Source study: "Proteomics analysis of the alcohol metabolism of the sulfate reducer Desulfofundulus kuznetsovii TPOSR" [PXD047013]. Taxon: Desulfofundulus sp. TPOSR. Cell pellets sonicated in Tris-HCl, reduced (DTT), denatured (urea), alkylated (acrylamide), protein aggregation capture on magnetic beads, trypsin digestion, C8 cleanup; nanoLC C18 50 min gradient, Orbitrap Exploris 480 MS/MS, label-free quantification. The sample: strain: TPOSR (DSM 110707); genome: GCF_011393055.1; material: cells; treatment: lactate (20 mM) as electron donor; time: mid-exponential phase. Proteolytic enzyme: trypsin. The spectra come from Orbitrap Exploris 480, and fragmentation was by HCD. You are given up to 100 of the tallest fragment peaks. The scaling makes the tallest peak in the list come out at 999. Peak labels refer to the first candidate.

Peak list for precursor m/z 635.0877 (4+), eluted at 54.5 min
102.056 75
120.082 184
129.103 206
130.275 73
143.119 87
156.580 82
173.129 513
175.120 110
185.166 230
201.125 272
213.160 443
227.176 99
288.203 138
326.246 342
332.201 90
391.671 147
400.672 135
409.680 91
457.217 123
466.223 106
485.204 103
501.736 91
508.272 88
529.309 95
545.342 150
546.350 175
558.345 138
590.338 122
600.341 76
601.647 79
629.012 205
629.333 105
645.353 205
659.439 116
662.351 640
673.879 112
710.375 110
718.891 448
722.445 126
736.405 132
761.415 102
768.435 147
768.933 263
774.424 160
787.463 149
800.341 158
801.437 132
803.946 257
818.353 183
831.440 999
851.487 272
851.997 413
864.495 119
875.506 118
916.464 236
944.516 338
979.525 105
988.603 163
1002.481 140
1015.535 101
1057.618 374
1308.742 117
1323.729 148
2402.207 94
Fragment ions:
y1 175.120
y2 288.203
y6 736.405
y7 864.495
y8 979.525
y12^2 662.351
y13^2 718.891
y14^2 768.435
y15^2 803.946
b7 818.353
b7^2 409.680
b8^2 466.223
b9 1002.481
b9^2 501.736
y13-NH3^2 710.375
y16-H2O^2 851.487
b7-H2O 800.341
b7-H2O^2 400.672
b8-H2O^2 457.217
immonium E 102.056
immonium F 120.082
y14^2 iso1 768.933
Likeliest peptide: HAE(me)FM(ox)ATLAVIGSSLDKFATEIR, very weak, 30%; else anything else, moderate, 70%
Neutral mass: 2536.322 Da